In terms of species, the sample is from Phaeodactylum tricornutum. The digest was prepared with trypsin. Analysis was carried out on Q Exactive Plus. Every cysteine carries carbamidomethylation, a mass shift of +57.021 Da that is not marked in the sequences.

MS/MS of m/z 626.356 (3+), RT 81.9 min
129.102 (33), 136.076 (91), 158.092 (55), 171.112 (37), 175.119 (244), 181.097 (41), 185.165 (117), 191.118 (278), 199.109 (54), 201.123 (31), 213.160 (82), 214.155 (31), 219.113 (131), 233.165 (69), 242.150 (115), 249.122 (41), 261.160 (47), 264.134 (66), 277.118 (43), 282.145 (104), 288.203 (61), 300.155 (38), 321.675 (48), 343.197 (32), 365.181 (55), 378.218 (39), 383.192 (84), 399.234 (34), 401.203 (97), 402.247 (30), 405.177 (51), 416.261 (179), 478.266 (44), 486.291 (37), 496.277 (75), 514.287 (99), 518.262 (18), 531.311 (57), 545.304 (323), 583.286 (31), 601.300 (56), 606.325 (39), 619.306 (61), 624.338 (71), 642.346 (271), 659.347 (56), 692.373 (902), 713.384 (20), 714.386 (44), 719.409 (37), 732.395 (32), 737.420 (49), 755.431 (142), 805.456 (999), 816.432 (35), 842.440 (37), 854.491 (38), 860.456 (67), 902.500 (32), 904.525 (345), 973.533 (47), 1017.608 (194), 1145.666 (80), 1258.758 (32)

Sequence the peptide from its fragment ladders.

A neutral mass of 1876.046 Da follows from the precursor at m/z 626.356 with charge 3+.

From the C-terminus, the y series, with water plus one proton (19.018) as its origin:
y1 175.119: +156.101 = R
y2 288.203: +113.084 = L/I
y3 416.261: +128.058 = Q
y4 545.304: +129.043 = E
y5 692.373: +147.069 = F
y6 805.456: +113.083 = L/I
y7 904.525: +99.069 = V
y8 1017.608: +113.083 = L/I
y9 1145.666: +128.058 = Q
y10 1258.758: +113.092 = L/I
Whole peptide (MH+) minus the last y ion: 618.30 = a gap of unknown composition

b series, N-terminal end first, starting from the mass of a proton (1.007):
b2 219.113: +218.106 = a gap that could be A + F
b? 518.262: +299.149 = a gap that could be L/I + W
b? 619.306: +101.044 = T
b? 732.395: +113.089 = L/I
b? 860.456: +128.061 = Q
b? 973.533: +113.077 = L/I

So far the sequence reads [gap 218.106][gap 299.149]TLQLVLFEQLR, with masses in place of the unread parts. L = Leu or Ile.

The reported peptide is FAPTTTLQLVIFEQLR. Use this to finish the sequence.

Gap 218.106 -> FA (218.106)
Gap 299.149 -> PTT (299.148)
The peptide's calculated mass is 1876.046 Da.

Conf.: almost certain, 99%
Identified fragments:
158.09,y1-NH3
171.11,internal PT-CO
175.12,y1
181.10,internal PT-H2O
185.17,internal LV-CO
191.12,a2
199.11,internal PT
213.16,internal LV
214.16,internal LQ-CO
219.11,b2
233.17,internal IF-CO
242.15,internal LQ
249.12,internal FE-CO
261.16,internal IF
277.12,internal FE
282.15,internal PTT-H2O
288.20,y2
300.16,internal PTT
343.20,internal TLQ
399.23,y3-NH3
401.20,internal PTTT
405.18,internal FEQ
416.26,y3
514.29,internal PTTTL
518.26,b5
545.30,y4
601.30,b6-H2O
619.31,b6
642.35,internal PTTTLQ
692.37,y5
714.39,b7-H2O
732.40,b7
805.46,y6
842.44,b8-H2O
860.46,b8
904.53,y7
973.53,b9
1017.61,y8
1145.67,y9
1258.76,y10